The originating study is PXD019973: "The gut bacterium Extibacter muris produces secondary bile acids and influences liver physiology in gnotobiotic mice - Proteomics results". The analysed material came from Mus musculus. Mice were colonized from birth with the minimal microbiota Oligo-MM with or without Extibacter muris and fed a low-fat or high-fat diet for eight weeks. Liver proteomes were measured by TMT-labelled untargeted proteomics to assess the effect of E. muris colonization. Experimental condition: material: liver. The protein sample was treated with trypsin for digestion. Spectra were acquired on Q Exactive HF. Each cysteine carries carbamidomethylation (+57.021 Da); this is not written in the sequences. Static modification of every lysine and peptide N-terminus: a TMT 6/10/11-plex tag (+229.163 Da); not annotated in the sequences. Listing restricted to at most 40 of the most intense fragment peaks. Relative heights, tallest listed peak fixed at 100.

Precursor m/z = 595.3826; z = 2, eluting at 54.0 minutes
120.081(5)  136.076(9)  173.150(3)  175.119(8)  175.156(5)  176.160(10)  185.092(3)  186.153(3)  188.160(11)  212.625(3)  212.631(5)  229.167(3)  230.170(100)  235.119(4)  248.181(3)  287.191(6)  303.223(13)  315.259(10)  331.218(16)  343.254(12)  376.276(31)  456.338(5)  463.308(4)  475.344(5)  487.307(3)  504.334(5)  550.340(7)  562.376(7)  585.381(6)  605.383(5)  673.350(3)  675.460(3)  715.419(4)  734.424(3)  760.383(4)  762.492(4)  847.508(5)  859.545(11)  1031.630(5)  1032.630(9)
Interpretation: TPSLSVK, probability 0.99
Modifications: only the fixed ones
Calculated monoisotopic mass: 1188.7484 Da
Backbone bonds with an ion: 6 of 6
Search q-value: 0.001
Neutral mass: 1188.751 Da
Ions assigned:
ion	m/z
y1 +K	376.276
y2 +V	475.344
y3 +S	562.376
y4 +L	675.460
y5 +S	762.492
y6 +P	859.545
b1 +T	331.218
b5	715.419
a1	303.223
a3	487.307
intact tag	230.170